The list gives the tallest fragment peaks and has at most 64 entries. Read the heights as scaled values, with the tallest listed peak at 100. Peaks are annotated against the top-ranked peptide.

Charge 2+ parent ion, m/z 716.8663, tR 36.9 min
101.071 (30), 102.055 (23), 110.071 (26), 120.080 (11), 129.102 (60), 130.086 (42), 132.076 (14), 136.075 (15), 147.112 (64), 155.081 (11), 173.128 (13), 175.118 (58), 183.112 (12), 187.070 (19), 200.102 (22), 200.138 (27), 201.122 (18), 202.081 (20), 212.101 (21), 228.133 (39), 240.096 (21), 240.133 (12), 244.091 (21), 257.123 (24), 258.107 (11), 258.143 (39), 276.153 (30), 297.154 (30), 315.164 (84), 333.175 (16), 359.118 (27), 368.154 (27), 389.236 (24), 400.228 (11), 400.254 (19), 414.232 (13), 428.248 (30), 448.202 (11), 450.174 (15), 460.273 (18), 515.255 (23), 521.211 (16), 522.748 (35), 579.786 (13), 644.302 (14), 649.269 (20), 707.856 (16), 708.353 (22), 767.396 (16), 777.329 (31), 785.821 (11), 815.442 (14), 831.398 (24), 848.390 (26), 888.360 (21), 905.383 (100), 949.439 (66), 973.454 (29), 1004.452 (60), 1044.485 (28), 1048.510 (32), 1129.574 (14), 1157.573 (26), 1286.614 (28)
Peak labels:
* 147.112 = y1 +K
* 276.153 = y2 +E
* 389.236 = y3 +L
* 460.273 = y4 +A
* 400.228 = b3 +RKD
* 515.255 = b4 +D
* 644.302 = b5 +E
* 973.454 = b8 +LSE
* 1044.485 = b9 +A
* 522.748 = b9++
* 1157.573 = b10 +L
* 1286.614 = b11 +E
* 129.102 = y1-H2O
* 130.086 = y1-NH3
* 258.143 = y2-H2O
* 1129.574 = a10
* 707.856 = precursor-H2O++
* 708.353 = precursor-NH3++
* 102.055 = immonium E
Plausible peptides:
#1 RKDDELSEALEK (99%)
PTMs: none | Molecular formula: C59H101N17O24 | Calculated mass: 1431.7205 Da | Mass error: -1.7 ppm | Matched intensity: 32% | Cleavages seen: 7 of 11 | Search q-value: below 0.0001 | Protein match: Tumor susceptibility 101a (tsg101a, A0A671Y0A4) | Protein positions: 293-304 | Neutral mass: 1431.718 Da

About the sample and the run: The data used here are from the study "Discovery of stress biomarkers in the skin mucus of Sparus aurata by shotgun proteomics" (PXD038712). Species of origin: Sparus aurata. Gilthead seabream were exposed to mild and more intense levels of different stressors (overcrowding, repeated net-handling, hypoxia) in triplicate tanks, with four fish per tank sampled. Skin mucus proteomes were profiled by shotgun proteomics to find minimally invasive stress biomarkers and stress-related pathway changes. Sample details: material: skin mucus; treatment: hypoxia. Proteins were cut into peptides with trypsin. Instrument = Q Exactive.